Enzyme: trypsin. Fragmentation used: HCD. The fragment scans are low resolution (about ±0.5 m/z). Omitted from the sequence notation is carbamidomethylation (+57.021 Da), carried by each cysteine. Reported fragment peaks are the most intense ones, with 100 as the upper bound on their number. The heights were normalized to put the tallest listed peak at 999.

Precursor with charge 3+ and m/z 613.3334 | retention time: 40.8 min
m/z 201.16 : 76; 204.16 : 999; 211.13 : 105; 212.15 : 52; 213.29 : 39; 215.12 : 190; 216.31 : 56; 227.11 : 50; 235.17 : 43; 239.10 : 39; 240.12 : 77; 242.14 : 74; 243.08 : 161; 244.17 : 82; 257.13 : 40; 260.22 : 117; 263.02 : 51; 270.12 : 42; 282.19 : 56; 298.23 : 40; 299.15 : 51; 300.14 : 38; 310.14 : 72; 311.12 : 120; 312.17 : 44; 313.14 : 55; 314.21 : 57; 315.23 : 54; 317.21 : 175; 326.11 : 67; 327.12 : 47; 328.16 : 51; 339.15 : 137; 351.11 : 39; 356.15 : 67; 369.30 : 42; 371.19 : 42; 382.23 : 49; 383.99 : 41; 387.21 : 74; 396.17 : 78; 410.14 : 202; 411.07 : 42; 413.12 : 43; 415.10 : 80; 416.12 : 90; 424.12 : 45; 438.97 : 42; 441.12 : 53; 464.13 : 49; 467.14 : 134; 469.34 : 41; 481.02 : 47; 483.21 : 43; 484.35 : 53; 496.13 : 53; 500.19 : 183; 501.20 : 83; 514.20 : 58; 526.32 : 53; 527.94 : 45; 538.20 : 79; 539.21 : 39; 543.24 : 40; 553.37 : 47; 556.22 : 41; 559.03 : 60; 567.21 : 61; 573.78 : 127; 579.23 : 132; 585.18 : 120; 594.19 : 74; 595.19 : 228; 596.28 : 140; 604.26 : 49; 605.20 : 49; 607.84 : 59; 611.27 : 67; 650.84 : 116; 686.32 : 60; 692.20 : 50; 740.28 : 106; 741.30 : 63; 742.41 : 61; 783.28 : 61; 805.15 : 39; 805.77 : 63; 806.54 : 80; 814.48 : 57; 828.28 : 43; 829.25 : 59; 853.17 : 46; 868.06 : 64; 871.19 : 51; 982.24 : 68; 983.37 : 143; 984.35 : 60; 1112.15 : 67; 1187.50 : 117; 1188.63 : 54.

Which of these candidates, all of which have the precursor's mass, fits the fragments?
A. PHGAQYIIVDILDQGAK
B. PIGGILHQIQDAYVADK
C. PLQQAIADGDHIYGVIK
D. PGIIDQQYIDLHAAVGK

Choice C (PLQQAIADGDHIYGVIK). Matched b and y ions by option: 5 for A, 6 for B, 20 for C and 4 for D.

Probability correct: 99%
Annotated peaks: 211.13 [b2], 242.14 [y2-H2O], 243.08 [y2-NH3], 260.22 [y2], 311.12 [a3], 339.15 [b3], 410.14 [b8-H2O^2], 416.12 [y4], 467.14 [b4], 538.20 [b5], 573.78 [b11^2], 579.23 [y5], 585.18 [y11-H2O^2], 594.19 [y11^2], 650.84 [y12^2], 686.32 [y13^2], 740.28 [b14^2], 814.48 [y15^2], 1187.50 [y11], 1188.63 [y11 iso1]